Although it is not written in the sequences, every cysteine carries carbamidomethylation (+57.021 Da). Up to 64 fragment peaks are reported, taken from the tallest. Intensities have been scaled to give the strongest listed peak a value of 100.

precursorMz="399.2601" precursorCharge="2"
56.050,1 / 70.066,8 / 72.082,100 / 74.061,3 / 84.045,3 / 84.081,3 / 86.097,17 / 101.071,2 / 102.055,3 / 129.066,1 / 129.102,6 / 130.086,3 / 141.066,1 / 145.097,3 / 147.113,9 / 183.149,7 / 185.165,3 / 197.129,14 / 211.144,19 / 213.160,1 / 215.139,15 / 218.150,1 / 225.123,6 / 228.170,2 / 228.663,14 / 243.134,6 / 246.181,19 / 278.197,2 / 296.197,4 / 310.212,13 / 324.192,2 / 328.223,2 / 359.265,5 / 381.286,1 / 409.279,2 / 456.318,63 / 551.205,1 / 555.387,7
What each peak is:
ion	m/z
P immonium	70.066
V immonium	72.082
E-H2O immonium	84.045
K-NH3 immonium	84.081
L/I immonium	86.097
a1+	102.055
y1-H2O+	129.102
y1-NH3+	130.086
y1+	147.113
int. PL-CO	183.149
int. LV-CO	185.165
int. VP	197.129
int. PL	211.144
int. LV	213.160
a2+	215.139
b2-H2O+	225.123
y2-H2O+	228.170
y4++	228.663
b2+	243.134
y2+	246.181
y5++	278.197
int. LVP	310.212
b3-H2O+	324.192
y3+	359.265
int. VPLV	409.279
y4+	456.318
y5+	555.387
Leading candidate: ELVPLVK, probability 99%
Chemical formula: C38H68N8O10; Calculated monoisotopic mass: 796.5058 Da; Matched intensity: 94%; Cleavages seen: 5 of 6; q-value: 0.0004; Protein: Indole-3-glycerol phosphate synthase (trpC, Q55508); Protein positions: 48-54; Taxon: Synechocystis sp.; Observed mass: 796.506 Da; Stretches of unproven order: E1-L2

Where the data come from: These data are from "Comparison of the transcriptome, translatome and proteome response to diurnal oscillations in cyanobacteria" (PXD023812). Source organism: Synechocystis sp. PCC 6803 substr. GT-I. Experimental condition: strain: PCC 6803 substrain GT-I; material: cells; medium: BG-11; setting: turbidostat photobioreactor, artificial day-night light regime, 7% CO2. Digestion protease: trypsin. MS/MS on Q Exactive HF, fragmentation by HCD.